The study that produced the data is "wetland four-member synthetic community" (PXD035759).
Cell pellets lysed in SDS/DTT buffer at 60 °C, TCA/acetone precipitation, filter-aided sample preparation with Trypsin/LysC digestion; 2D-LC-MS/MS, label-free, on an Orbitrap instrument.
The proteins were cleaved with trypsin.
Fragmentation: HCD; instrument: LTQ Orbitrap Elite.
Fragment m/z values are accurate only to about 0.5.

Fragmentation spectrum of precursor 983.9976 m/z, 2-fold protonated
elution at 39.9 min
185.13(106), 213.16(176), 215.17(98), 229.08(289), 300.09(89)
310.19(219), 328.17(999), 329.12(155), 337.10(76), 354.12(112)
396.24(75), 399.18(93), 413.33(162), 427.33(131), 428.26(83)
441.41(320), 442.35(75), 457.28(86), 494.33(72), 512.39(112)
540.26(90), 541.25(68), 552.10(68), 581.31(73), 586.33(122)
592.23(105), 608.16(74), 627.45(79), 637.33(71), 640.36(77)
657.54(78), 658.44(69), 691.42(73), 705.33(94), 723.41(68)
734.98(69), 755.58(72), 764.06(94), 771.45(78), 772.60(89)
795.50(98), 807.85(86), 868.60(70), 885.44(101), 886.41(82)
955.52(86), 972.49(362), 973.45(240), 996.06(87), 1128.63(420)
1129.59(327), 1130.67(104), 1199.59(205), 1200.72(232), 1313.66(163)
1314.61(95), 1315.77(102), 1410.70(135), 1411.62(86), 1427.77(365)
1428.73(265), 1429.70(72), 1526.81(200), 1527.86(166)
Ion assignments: y3+ 457.28; y4+ 586.33; y6+ 771.45; y7+ 885.44; y8+ 972.49; y10+ 1128.63; y11+ 1199.59; y12+ 1313.66; y13+ 1427.77; y14+ 1526.81; y14++ 764.06; b2+ 229.08; b3+ 328.17; b4+ 441.41; b5+ 540.26; y5-NH3+ 640.36; y8-NH3+ 955.52; y13-NH3+ 1410.70; y13-H2O++ 705.33; b6-NH3+ 637.33; a3+ 300.09; a4+ 413.33; a5+ 512.39; y2+ or b3-H2O+ 310.19; b4+ 13C 442.35; y8+ 13C 973.45; y10+ 13C 1129.59; y12+ 13C 1314.61; y13-NH3+ 13C 1411.62; y13+ 13C 1428.73; y14+ 13C 1527.86
ID: IDVLVNNAGVSNNAEFYK
Confidence: near certain, 99%
Other possibilities: none in contention
Modifications: none
Elemental formula: C87H135N23O29
Calculated monoisotopic mass: 1965.9796 Da
Mass error: +0.5 ppm
Intensity explained: 67%
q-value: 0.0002
From protein: Short-chain dehydrogenase/reductase SDR (Ccel_0911, B8I8P9)
Protein positions: 84-101
Order not fixed by the main ion series: I1-D2, G9-V10, N13-A14, F16-K18